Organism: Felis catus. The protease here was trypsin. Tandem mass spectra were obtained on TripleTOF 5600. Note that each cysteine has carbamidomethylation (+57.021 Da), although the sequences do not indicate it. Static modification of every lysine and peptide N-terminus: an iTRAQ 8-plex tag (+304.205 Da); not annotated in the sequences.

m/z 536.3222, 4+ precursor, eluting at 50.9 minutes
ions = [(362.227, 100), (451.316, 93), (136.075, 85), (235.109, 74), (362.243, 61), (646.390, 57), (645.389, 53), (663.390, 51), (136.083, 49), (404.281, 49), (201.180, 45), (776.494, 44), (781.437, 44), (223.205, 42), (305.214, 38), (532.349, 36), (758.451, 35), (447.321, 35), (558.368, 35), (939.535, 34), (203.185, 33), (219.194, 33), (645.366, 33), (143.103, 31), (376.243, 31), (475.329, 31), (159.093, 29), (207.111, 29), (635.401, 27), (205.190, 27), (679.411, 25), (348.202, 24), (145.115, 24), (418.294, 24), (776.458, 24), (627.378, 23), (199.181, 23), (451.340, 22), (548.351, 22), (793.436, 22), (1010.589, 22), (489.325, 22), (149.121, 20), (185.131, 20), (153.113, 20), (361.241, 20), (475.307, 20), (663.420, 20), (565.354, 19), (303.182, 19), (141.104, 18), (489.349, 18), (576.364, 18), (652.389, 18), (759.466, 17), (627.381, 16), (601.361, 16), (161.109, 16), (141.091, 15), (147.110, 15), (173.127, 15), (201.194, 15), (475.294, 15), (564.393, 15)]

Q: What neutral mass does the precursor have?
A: By the relation M = (m/z − 1.00728) × 4, M is 2141.260 Da.

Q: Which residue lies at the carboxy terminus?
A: Lysine, K.

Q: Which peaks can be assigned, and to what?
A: {"y1": 451.316, "y2": 565.354, "y3": 679.411, "y4": 793.436, "b1": 362.227, "b2": 475.307, "b3": 576.364, "b4": 663.390, "b5": 776.494, "b6": 939.535, "b7": 1010.589, "b4-H2O": 645.389, "b5-H2O": 758.451, "a2": 447.321, "a4": 635.401, "imm(Y)": 136.075}

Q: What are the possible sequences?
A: GLTSLYALILNNNK, very strong, 99%

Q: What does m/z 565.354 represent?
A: The signal at m/z 565.354 corresponds to y2, namely the last 2 residues (NK), charge 1+.